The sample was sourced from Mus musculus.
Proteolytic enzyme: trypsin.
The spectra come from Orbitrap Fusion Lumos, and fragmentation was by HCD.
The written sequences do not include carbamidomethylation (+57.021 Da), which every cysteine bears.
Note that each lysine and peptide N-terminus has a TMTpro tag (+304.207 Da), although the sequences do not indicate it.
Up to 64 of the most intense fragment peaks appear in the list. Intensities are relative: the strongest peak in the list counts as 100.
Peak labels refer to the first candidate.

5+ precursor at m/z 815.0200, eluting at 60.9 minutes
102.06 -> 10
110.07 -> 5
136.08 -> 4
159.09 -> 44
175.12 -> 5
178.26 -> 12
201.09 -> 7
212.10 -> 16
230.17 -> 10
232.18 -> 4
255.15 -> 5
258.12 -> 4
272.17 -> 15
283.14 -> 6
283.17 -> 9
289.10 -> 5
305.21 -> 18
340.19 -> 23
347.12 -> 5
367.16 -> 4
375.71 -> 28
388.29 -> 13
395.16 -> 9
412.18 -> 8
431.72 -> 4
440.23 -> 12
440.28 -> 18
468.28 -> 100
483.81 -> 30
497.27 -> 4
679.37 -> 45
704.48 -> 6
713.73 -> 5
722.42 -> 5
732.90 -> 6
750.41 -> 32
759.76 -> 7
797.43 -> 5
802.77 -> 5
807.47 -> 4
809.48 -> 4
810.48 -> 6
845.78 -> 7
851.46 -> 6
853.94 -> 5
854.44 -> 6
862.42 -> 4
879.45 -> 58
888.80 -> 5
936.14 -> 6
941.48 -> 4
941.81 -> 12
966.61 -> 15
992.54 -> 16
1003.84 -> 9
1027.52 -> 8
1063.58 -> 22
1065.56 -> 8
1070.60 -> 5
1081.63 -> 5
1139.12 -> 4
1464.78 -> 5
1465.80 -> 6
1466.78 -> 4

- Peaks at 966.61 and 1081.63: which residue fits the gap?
  A difference of 115.02 is observed; it matches aspartate (D), residue mass 115.03.

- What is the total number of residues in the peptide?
  Peptide length = 25 residues.

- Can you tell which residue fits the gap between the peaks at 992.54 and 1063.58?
  The observed gap, 71.04, agrees with the residue mass of alanine (A), 71.04.

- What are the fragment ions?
  y1 +R 175.12 | y2 +P 272.17 | y3 +K 704.48 | y5 +YV 966.61 | y5²⁺ 483.81 | y6 +D 1081.63 | y9 +GYY 1464.78 | y9²⁺ 732.90 | y11²⁺ +NQ 853.94 | y12³⁺ +K 713.73 | y17³⁺ 941.48 | b1 +Y 468.28 | b3 +PN 679.37 | b4 +A 750.41 | b5 +E 879.45 | b6 +L 992.54 | b7 +A 1063.58 | y2-NH3 255.15 | b5-NH3 862.42 | a1 440.28 | a4 722.42 | a5 851.46 | internal AE 201.09 | internal PN 212.10 | internal AW 258.12 | internal PNA 283.14 | internal CQ 289.10 | internal WC 347.12 | internal PNAE 412.18 | Imm-E 102.06 | Imm-H 110.07 | Imm-Y 136.08 | Imm-W 159.09 | intact tag 305.21 | y11²⁺ 13C 854.44 | y17³⁺ 13C 941.81

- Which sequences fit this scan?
  YPNAELAWCQEEHKNQGYYDYVKPR (high, 99%)

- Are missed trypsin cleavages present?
  1, namely after K14.